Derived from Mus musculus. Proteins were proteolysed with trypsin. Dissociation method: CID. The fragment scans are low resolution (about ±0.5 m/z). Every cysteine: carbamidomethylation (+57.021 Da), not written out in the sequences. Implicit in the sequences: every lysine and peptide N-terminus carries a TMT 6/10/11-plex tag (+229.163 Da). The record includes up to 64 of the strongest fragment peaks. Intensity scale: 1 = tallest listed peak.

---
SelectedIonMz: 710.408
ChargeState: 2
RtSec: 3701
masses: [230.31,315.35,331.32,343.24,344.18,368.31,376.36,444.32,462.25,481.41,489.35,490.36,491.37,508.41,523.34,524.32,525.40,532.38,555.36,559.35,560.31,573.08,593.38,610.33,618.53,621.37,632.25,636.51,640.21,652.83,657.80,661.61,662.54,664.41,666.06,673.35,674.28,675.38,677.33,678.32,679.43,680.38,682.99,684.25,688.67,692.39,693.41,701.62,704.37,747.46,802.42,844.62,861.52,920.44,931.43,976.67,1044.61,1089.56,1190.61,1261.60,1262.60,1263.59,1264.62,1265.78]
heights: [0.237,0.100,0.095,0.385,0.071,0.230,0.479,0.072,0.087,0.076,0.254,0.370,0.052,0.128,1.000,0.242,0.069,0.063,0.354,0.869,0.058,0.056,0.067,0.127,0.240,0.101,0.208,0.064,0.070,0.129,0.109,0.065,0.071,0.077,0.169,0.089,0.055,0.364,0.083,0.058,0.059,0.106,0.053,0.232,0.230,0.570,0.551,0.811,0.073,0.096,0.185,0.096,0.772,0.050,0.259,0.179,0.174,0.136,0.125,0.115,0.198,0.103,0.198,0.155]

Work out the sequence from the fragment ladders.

The precursor appears at m/z 710.408 with charge 2+; its neutral mass is 1418.801 Da.

y ladder (C-terminus first), start = water + proton (19.018):
y1 376.36: +357.34 = K(+229.16)
y2 489.35: +112.99 = L/I
y3 618.53: +129.18 = E
y4 747.46: +128.93 = E
y5 861.52: +114.06 = N
y6 976.67: +115.15 = D
y7 1089.56: +112.89 = L/I
Delta mass, final y ion to intact peptide (MH+): 330.25 = T with the terminal +229.16

b ladder from the N-terminus, baseline proton = 1.007:
b1 331.32: +330.31 = T with the terminal +229.16
b2 444.32: +113.00 = L/I
b3 559.35: +115.03 = D
b4 673.35: +114.00 = N
b5 802.42: +129.07 = E
b6 931.43: +129.01 = E
b7 1044.61: +113.18 = L/I
Taking water and the last b ion from MH+ leaves 357.19 = K(+229.16)

With a calculated mass of 1418.802 Da, TLDNEELK is the matched peptide. The masses do not tell L from I, so that choice is not read from the ladders.

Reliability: 99%
Fragment assignments: {"331.32": "b(1)", "376.36": "y(1)", "444.32": "b(2)", "489.35": "y(2)", "559.35": "b(3)", "560.31": "b(3) 13C", "618.53": "y(3)", "673.35": "b(4)", "701.62": "parent-H2O++", "747.46": "y(4)", "802.42": "b(5)", "861.52": "y(5)", "931.43": "b(6)", "976.67": "y(6)", "1044.61": "b(7)", "1089.56": "y(7)"}